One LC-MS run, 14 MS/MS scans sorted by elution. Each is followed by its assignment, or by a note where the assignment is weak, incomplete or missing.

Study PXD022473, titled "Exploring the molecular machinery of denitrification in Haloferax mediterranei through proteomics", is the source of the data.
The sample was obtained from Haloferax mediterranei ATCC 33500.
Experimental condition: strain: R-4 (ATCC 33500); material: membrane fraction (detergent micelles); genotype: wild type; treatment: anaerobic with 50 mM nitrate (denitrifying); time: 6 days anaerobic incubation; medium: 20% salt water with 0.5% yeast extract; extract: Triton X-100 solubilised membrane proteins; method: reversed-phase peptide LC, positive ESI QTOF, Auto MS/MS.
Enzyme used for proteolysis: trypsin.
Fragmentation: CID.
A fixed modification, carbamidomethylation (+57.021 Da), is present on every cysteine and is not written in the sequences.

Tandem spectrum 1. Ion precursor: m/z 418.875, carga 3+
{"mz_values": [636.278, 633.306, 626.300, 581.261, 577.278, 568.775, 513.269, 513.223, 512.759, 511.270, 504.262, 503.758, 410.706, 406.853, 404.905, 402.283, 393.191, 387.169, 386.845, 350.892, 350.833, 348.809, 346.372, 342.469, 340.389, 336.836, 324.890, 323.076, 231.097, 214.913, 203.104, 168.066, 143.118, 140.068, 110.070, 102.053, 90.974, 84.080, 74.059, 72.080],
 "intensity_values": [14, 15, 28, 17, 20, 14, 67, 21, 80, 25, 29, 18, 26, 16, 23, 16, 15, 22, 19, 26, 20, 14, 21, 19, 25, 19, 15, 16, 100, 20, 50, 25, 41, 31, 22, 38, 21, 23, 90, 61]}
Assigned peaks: 511.270 is y5+ | 626.300 is y6+ | 512.759 is y10++ | 577.278 is y11++ | 231.097 is b2+ | 503.758 is y10-H2O++ | 568.775 is y11-NH3++ | 74.059 is a1+ | 203.104 is a2+ | 72.080 is imm V | 102.053 is imm E | 110.070 is imm H
Putative peptide: TEEGLVDHGAAR - 90%
Intensity explained: 46% | Protein: GCN5 family acetyltransferase (HFX_6045, I3RAB2) | Protein positions: 108-119 | Observed mass: 1253.603 Da

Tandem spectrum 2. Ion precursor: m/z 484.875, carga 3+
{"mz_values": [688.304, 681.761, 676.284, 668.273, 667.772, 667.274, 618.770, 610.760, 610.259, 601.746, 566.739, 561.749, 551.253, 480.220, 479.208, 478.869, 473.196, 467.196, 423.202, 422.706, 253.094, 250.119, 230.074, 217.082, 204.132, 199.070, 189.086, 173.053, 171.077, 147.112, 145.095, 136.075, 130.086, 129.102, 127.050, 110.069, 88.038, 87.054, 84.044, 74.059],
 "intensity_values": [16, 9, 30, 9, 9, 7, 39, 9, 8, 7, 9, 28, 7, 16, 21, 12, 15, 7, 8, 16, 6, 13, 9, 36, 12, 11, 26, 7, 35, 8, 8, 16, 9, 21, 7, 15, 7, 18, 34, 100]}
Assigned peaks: 147.112 is y1+ | 74.059 is y1++ | 204.132 is y2+ | 551.253 is y5+ | 688.304 is y6+ | 422.706 is y8++ | 480.220 is y9++ | 561.749 is y10++ | 618.770 is y11++ | 676.284 is y12++ | 217.082 is b2+ | 129.102 is y1-H2O+ | 130.086 is y1-NH3+ | 610.259 is y11-NH3++ | 667.274 is y12-H2O++ | 667.772 is y12-NH3++ | 199.070 is b2-H2O+ | 189.086 is a2+ | 478.869 is parent-H2O+++ | 479.208 is parent-NH3+++ | 253.094 is int. HD | 87.054 is imm N | 88.038 is imm D | 110.069 is imm H | 136.075 is imm Y | 610.760 is y11-NH3++ M+1 | 668.273 is y12-NH3++ M+1
Putative peptide: TDNYDGVHDMTGK - 99%
Intensity explained: 75% | Protein: Halocyanin (hcp5, I3R3N3) | Protein positions: 60-72 | Observed mass: 1451.603 Da

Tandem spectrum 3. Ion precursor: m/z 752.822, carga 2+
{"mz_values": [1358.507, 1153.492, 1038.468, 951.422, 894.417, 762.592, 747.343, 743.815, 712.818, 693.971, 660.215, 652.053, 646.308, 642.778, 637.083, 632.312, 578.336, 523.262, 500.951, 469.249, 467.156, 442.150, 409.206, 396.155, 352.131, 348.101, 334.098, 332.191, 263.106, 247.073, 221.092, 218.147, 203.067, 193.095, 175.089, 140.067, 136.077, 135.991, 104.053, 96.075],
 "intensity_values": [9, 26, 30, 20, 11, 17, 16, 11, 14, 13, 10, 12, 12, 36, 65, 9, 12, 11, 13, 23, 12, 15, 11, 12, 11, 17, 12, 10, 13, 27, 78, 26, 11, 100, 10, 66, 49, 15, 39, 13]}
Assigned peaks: 218.147 is y2+ | 332.191 is y3+ | 469.249 is y4+ | 632.312 is y5+ | 747.343 is y6+ | 894.417 is y7+ | 951.422 is y8+ | 1038.468 is y9+ | 1153.492 is y10+ | 642.778 is y11++ | 221.092 is b2+ | 352.131 is b3+ | 467.156 is b4+ | 1358.507 is b12+ | 193.095 is a2+ | 743.815 is parent-H2O++ | 203.067 is int. DS | 247.073 is int. MD | 104.053 is imm M | 136.077 is imm Y
Putative peptide: GYMDSGFDYHNAK - 90%
Intensity explained: 61% | Protein: DUF7973 domain-containing protein (HFX_1603, I3R4Z9) | Protein positions: 84-96 | Observed mass: 1503.629 Da

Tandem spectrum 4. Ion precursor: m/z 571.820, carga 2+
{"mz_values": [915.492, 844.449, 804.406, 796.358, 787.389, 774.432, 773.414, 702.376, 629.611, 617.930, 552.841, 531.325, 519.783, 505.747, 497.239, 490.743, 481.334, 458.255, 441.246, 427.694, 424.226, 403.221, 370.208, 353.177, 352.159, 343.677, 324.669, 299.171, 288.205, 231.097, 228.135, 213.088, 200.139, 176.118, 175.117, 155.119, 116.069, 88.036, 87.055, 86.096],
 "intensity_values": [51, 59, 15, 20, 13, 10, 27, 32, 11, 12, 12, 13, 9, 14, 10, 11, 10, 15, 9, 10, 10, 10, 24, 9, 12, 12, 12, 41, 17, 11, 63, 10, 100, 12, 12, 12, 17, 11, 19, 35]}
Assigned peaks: 175.117 is y1+ | 288.205 is y2+ | 702.376 is y6+ | 773.414 is y7+ | 844.449 is y8+ | 915.492 is y9+ | 458.255 is y9++ | 228.135 is b2+ | 299.171 is b3+ | 370.208 is b4+ | 441.246 is b5+ | 353.177 is b4-NH3+ | 424.226 is b5-NH3+ | 87.055 is a1+ | 200.139 is a2+ | 86.096 is imm L/I
Putative peptide: NLAAAGELDLR - 90%
Intensity explained: 64% | Protein: Amidohydrolase (HFX_2608, I3R7S6) | Protein positions: 251-261 | Observed mass: 1141.625 Da

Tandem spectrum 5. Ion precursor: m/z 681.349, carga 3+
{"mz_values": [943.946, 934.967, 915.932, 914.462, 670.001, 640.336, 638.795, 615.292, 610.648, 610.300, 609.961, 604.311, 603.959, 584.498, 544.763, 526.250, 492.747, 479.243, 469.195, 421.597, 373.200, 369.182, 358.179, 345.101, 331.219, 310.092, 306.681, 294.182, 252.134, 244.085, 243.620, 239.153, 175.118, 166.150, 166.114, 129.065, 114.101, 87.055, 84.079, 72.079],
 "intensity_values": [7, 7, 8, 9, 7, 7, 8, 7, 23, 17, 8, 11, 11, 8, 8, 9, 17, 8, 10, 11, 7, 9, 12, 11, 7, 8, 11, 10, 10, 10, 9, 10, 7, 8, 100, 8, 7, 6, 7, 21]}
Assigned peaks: 175.118 is y1+ | 331.219 is y2+ | 166.114 is y2++ | 252.134 is y4++ | 373.200 is y6++ | 306.681 is b5++ | 492.747 is b8++ | 243.620 is y4-NH3++ | 615.292 is y5-NH3+ | 239.153 is b2-NH3+ | 72.079 is imm V | 87.055 is imm N
Putative peptide: VREQVENELAELEGDRR - 90%
Intensity explained: 45% | Protein: A-type ATP synthase subunit E (atpE, I3R1C8) | Protein positions: 85-101 | Observed mass: 2041.025 Da

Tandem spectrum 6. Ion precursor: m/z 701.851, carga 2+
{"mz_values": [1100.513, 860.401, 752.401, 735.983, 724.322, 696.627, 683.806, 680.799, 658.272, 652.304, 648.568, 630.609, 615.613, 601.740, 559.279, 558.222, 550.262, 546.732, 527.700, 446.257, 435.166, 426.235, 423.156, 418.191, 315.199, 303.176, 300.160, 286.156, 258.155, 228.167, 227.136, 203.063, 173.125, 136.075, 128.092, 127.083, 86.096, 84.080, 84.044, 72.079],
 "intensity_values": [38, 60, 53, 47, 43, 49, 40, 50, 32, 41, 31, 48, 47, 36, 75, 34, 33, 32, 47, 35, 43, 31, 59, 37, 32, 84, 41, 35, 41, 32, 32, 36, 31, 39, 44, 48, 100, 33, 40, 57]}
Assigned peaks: 303.176 is y2+ | 860.401 is y7+ | 559.279 is y10++ | 652.304 is y11++ | 286.156 is b2+ | 1100.513 is b10+ | 550.262 is y10-H2O++ | 258.155 is a2+ | 72.079 is imm V | 84.044 is imm Q-NH3 | 86.096 is imm L/I
Putative peptide: VWSGLFGTHDQR - 90%
Intensity explained: 34% | Protein: Enoyl-CoA hydratase (paaG, I3R4L1) | Protein positions: 231-242 | Observed mass: 1401.687 Da

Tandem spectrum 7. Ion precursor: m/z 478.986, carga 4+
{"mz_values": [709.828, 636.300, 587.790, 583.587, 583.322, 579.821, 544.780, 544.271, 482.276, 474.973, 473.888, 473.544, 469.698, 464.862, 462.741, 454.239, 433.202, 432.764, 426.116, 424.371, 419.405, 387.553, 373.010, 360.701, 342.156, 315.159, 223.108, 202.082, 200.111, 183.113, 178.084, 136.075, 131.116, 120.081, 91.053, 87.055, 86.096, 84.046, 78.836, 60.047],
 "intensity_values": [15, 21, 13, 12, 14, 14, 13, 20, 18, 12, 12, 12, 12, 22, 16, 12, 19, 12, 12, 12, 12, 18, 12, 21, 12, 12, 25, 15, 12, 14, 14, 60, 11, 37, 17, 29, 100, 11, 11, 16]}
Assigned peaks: 482.276 is y4+ | 583.322 is y5+ | 360.701 is y6++ | 462.741 is y8++ | 544.271 is y9++ | 587.790 is y10++ | 315.159 is b3+ | 454.239 is y8-NH3++ | 636.300 is y11-NH3++ | 709.828 is y12-NH3++ | 202.082 is int. NS | 342.156 is int. GFH | 86.096 is imm L/I | 87.055 is imm N | 120.081 is imm F | 136.075 is imm Y
Putative peptide: LNSYFNSYGFHTIHGR - 90%
Intensity explained: 55% | Protein: 2-ketoglutarate ferredoxin oxidoreductase subunit beta (porB, I3R4C0) | Protein positions: 67-82 | Observed mass: 1911.915 Da

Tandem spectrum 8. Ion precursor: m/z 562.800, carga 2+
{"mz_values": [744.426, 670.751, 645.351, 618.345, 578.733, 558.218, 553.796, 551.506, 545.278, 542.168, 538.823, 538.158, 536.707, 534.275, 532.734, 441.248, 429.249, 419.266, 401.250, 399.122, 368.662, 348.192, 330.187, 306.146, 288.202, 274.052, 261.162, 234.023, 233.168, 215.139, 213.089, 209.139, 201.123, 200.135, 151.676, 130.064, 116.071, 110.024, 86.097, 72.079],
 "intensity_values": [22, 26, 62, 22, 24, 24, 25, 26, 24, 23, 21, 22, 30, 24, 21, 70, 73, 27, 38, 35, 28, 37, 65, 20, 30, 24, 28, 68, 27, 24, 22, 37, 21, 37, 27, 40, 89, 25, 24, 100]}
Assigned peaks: 288.202 is y2+ | 645.351 is y5+ | 744.426 is y6+ | 441.248 is y7++ | 534.275 is y8++ | 553.796 is parent-H2O++ | 72.079 is imm V | 86.097 is imm L/I
Putative peptide: GWHVLDEIR - 99%
Intensity explained: 25% | Protein: Aldo/keto reductase (HFX_1006, I3R3B4) | Protein positions: 261-269 | Observed mass: 1123.585 Da

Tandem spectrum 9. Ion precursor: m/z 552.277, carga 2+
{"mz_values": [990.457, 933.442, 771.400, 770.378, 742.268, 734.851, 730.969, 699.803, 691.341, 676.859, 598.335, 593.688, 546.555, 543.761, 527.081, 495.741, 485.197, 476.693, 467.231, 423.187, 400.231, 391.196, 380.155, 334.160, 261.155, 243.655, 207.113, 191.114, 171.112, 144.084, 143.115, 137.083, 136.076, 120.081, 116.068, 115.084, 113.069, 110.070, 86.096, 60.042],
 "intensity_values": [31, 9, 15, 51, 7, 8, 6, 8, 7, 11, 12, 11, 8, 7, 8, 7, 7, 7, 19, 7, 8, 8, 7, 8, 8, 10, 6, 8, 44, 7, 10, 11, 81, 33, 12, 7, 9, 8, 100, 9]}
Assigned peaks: 598.335 is y4+ | 770.378 is y6+ | 933.442 is y7+ | 467.231 is y7++ | 990.457 is y8+ | 495.741 is y8++ | 171.112 is b2+ | 391.196 is b4+ | 143.115 is a2+ | 543.761 is parent-NH3++ | 86.096 is imm L/I | 120.081 is imm F | 136.076 is imm Y
Putative peptide: LGYGDYFIR - 98%
Intensity explained: 64% | Observed mass: 1102.539 Da

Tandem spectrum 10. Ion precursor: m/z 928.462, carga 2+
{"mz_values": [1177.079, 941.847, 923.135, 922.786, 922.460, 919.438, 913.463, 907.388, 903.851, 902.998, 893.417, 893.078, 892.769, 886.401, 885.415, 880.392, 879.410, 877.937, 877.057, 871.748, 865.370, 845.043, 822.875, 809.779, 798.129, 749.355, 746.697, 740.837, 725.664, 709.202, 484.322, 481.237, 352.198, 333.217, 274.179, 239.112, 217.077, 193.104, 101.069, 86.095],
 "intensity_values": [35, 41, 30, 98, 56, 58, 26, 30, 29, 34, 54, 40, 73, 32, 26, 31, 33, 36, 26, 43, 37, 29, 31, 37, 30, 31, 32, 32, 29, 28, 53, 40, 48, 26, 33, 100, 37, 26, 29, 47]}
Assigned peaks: 484.322 is y4+ | 877.937 is y14++ | 239.112 is b2+ | 352.198 is b3+ | 481.237 is b4+ | 919.438 is parent-H2O++ | 86.095 is imm L/I
Putative peptide: THIEEEEDELFPIVR - 90%
Intensity explained: 24% | Observed mass: 1854.909 Da

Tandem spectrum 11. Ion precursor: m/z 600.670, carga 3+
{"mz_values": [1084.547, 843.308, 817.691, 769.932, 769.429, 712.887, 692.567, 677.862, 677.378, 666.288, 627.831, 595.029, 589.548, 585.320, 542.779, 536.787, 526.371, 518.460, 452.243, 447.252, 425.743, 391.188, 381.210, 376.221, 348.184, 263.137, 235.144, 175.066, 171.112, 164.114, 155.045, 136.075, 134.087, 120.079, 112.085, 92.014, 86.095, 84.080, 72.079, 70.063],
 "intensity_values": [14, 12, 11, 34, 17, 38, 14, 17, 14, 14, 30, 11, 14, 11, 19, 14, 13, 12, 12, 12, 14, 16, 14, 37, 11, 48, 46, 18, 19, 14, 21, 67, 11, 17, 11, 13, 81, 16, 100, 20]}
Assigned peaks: 1084.547 is y11+ | 542.779 is y11++ | 627.831 is y13++ | 677.378 is y14++ | 712.887 is y15++ | 769.429 is y16++ | 263.137 is b2+ | 376.221 is b3+ | 447.252 is b4+ | 235.144 is a2+ | 171.112 is int. AV | 72.079 is imm V | 84.080 is imm K-NH3 | 86.095 is imm L/I | 136.075 is imm Y
Putative peptide: VYLAVGISGAVQHVAGMK - 90%
Intensity explained: 60% | Protein: Electron transfer flavoprotein alpha-subunit (etfA, I3R1B9) | Protein positions: 260-277 | Observed mass: 1798.988 Da

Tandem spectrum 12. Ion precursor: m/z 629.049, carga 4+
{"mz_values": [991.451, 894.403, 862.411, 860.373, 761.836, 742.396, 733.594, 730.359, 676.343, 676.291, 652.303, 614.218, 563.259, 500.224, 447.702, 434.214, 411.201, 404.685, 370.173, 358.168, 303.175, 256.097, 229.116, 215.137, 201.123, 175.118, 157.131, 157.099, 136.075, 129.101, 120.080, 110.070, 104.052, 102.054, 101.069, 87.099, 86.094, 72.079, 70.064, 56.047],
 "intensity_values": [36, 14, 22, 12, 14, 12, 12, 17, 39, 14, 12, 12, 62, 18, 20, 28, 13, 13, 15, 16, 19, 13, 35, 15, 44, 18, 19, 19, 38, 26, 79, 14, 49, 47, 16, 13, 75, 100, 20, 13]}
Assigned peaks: 175.118 is y1+ | 303.175 is y2+ | 434.214 is y3+ | 563.259 is y4+ | 676.343 is y5+ | 862.411 is y7+ | 991.451 is y8+ | 229.116 is b2+ | 676.291 is b7+ | 894.403 is b9+ | 730.359 is y6-NH3+ | 500.224 is b5-H2O+ | 102.054 is a1+ | 201.123 is a2+ | 358.168 is int. ATGQ | 72.079 is imm V | 86.094 is imm L/I | 104.052 is imm M | 120.080 is imm F | 87.099 is imm L/I M+1
Putative peptide: EVMGTSAFAAATGQTVEDALEMQR - 90%
Intensity explained: 69% | Protein: Poly(3-hydroxyalkanoate) polymerase subunit PhaE (phaE, I3R9Z3) | Protein positions: 106-129 | Observed mass: 2512.167 Da

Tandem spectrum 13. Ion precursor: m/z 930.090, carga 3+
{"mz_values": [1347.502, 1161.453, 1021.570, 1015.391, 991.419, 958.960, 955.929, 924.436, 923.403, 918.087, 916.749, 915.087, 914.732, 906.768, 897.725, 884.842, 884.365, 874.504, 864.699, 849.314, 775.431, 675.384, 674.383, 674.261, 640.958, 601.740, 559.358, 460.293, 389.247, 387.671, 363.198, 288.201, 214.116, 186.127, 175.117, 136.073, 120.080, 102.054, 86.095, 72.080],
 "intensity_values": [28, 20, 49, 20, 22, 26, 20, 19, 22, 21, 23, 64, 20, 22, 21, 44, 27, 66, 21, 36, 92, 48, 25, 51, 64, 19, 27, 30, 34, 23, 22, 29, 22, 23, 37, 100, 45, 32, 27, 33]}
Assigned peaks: 175.117 is y1+ | 288.201 is y2+ | 389.247 is y3+ | 460.293 is y4+ | 559.358 is y5+ | 674.383 is y6+ | 775.431 is y7+ | 874.504 is y8+ | 1021.570 is y9+ | 1161.453 is b10+ | 1347.502 is b12+ | 674.261 is b12++ | 186.127 is y3-H2O++ | 72.080 is imm V | 86.095 is imm L/I | 102.054 is imm E | 120.080 is imm F | 136.073 is imm Y
Putative peptide: AEMDETHEAFDAYADAFVTDVATLR - 90%
Intensity explained: 54% | Protein: Gas vesicle protein C (gvpC, Q02228) | Protein positions: 116-140 | Observed mass: 2787.248 Da

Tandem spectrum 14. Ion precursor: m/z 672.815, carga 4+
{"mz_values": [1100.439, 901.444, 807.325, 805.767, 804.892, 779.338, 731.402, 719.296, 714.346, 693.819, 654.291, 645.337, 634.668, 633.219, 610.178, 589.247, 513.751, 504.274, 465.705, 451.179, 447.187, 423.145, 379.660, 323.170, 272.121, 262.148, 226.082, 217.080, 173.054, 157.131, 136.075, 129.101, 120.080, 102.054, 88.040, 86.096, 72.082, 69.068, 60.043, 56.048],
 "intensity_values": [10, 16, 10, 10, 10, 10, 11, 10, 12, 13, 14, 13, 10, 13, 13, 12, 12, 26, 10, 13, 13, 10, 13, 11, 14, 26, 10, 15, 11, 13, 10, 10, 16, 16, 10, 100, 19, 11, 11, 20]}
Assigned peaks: 262.148 is y2+ | 504.274 is y4+ | 731.402 is y6+ | 1100.439 is b10+ | 693.819 is y13-H2O++ | 226.082 is b2-H2O+ | 86.096 is imm L/I | 88.040 is imm D | 102.054 is imm E
Putative peptide: QDGQEQADDIIAAAESDAENILESR - 60%
Observed mass: 2687.231 Da